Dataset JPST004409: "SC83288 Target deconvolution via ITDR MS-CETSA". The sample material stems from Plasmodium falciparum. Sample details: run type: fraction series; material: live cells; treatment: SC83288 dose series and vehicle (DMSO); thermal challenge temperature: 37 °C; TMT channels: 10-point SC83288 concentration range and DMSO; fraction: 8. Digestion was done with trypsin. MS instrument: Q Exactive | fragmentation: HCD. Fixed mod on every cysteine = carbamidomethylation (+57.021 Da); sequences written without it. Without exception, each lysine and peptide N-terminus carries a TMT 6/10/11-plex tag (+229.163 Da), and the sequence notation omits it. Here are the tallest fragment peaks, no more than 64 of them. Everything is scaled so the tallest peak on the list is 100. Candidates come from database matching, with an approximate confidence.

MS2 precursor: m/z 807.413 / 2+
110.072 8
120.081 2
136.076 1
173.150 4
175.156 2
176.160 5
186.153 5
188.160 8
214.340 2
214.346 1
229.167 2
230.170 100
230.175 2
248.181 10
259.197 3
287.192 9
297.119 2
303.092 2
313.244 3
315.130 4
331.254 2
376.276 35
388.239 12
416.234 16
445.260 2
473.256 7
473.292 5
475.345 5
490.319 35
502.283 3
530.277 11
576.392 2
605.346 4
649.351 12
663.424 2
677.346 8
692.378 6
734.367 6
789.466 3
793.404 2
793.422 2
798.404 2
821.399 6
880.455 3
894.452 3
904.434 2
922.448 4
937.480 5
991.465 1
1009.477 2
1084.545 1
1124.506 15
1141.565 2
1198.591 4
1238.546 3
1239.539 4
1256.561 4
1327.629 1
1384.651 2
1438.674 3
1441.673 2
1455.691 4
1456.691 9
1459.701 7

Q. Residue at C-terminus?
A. K (lysine).

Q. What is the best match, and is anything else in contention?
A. GEGGFGSTSN[+0.9840]NK
Certainty: firm
Not ruled out: none found

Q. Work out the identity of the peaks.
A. 120.081 [immonium F]; 230.170 [cleaved tag]; 259.197 [a1]; 287.192 [b1]; 376.276 [y1]; 388.239 [a2]; 416.234 [b2]; 445.260 [a3]; 473.256 [b3]; 473.292 [y2-NH3]; 490.319 [y2]; 502.283 [a4]; 530.277 [b4]; 605.346 [y3]; 649.351 [a5]; 677.346 [b5]; 692.378 [y4]; 734.367 [b6]; 793.404 [a7]; 793.422 [y5]; 798.404 [p-H2O 2+]; 821.399 [b7]; 880.455 [y6]; 894.452 [a8]; 904.434 [b8-H2O]; 922.448 [b8]; 937.480 [y7]; 991.465 [b9-H2O]; 1009.477 [b9]; 1084.545 [y8]; 1124.506 [b10]; 1141.565 [y9]; 1198.591 [y10]; 1238.546 [b11]; 1239.539 [b11 isotope]; 1327.629 [y11]

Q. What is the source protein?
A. Deoxyuridine 5'-triphosphate nucleotidohydrolase (PF3D7_1127100, Q8II92), residues 161 to 172.

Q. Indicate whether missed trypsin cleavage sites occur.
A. There are none.

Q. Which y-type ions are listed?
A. y1, y2, y3, y4, y5, y6, y7, y8, y9, y10 and y11.

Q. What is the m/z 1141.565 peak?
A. That's y9 at m/z 1141.565, in other words the last 9 residues (GFGSTSNNK), charge 1+.